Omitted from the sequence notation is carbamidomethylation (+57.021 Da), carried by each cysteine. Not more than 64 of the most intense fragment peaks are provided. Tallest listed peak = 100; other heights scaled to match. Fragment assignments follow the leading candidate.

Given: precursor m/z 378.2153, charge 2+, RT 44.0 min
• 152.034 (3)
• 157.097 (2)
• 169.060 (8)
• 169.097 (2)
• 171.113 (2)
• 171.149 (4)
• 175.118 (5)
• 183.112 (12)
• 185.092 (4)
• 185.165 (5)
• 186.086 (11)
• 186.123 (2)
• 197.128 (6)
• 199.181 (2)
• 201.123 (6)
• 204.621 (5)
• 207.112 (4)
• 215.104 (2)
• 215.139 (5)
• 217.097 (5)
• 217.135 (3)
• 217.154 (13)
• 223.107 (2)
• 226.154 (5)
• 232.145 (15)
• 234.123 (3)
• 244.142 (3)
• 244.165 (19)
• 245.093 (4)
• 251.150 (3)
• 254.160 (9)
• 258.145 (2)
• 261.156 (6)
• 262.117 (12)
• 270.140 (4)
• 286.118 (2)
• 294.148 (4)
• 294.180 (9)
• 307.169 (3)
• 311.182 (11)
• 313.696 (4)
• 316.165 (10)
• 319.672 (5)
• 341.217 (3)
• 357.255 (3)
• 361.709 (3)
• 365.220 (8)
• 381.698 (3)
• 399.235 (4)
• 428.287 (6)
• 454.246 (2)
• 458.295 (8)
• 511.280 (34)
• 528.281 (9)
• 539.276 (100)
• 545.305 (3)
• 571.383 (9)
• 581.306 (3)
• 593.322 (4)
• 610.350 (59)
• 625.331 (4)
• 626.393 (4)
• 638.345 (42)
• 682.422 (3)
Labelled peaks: b4++ (204.62), y2 (217.15), b2 (254.16), b5++ (270.14), b3 (311.18), b6++ (319.67), a5 (511.28), b5 (539.28), a6 (610.35), b6 (638.35)
Proposed peptides:
1) RPGPMVV (prob. 85%)
Modifications: none
Calculated mass: 754.4160 Da
Bond coverage: 5 of 6
Source protein: NADH dehydrogenase I chain H (nuoH2, O67384)
Location: 43-49
Species: Aquifex aeolicus
Residues the ladder does not order: R1-P2

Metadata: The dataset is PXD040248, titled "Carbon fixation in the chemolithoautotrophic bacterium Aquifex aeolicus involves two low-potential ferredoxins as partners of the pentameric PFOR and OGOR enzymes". Derived from Aquifex aeolicus. Cells lysed, total soluble and membrane proteins solubilised in 5% SDS, trypsin digested on S-Trap micro columns; nano-LC C18 (EASY-spray) on Q Exactive Plus, top-10 data-dependent acquisition, Proteome Discoverer/Sequest search. Sample details: strain: VF5; material: cells; medium: SME mineral medium with thiosulfate under H2/CO2; time: late exponential phase; extract: total protein extract (5% SDS), S-Trap digestion. Protease used: trypsin. The experiment used HCD for fragmentation.